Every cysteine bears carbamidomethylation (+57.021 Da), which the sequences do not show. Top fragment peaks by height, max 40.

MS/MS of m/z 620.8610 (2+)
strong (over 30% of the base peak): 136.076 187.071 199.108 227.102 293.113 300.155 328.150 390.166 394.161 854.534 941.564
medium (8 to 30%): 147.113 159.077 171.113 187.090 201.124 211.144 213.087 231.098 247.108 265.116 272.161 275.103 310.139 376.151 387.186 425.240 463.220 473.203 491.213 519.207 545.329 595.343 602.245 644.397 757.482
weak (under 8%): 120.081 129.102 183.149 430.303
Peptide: DALSPLVDVALK
Certainty: confident, 99%
Theoretical neutral mass: 1239.7075 Da
Mass error: -0.0 ppm
Share of listed intensity explained: 35%
Cleavages seen: 8 of 11
Protein: phosphoglucomutase (alpha-D-glucose-1,6-bisphosphate-dependent) (LOC100841901, A0A0Q3JNU4)
Location: 620-631
Species: Brachypodium distachyon
Measured neutral mass: 1239.707 Da
Ions assigned: 129.102: y1-H2O, 147.113: y1, 159.077: a2, 187.071: b2, 272.161: a3, 300.155: b3, 387.186: b4, 425.240: internal PLVD, 430.303: y4, 545.329: y5, 595.343: internal PLVDVA, 644.397: y6, 757.482: y7, 854.534: y8, 941.564: y9

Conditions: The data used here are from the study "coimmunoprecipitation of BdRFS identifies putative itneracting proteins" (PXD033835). Organism of origin: Brachypodium distachyon. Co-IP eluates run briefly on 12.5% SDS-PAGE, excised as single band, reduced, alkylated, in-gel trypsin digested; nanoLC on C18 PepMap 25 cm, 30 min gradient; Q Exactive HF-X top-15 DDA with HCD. Experimental condition: material: leaf; health: healthy; extract: co-immunoprecipitation eluate, in-gel trypsin digest. Enzyme used for proteolysis: trypsin. Processing: isotope clusters collapsed and converted to charge 1; other peaks left as measured.